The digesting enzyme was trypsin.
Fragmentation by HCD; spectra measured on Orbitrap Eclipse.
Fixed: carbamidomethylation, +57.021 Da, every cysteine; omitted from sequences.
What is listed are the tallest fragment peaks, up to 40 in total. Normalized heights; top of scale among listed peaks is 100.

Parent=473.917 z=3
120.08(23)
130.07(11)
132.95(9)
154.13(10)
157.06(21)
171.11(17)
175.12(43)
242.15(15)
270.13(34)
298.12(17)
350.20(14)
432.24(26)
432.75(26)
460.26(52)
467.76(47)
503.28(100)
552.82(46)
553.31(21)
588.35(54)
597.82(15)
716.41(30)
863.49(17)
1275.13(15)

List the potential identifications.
{"EWVAAFQKAVDR": "high, 99%"}

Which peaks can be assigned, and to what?
120.08 → Imm-F
171.11 → internal VA
175.12 → y1+
242.15 → internal VAA
298.12 → b2-H2O+
350.20 → y6-NH3++
432.24 → y7++
432.75 → y7++ M+1
460.26 → y4+
467.76 → y8++
503.28 → y9++
552.82 → y10++
588.35 → y5+
716.41 → y6+
863.49 → y7+

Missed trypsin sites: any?
After K8; 1 in total.

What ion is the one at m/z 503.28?
m/z 503.28 = y9++; the last 9 residues (AAFQKAVDR), charge 2+.

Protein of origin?
Arf-GAP with dual PH domain-containing protein 1 (ADAP1, O75689), residues 346 to 357.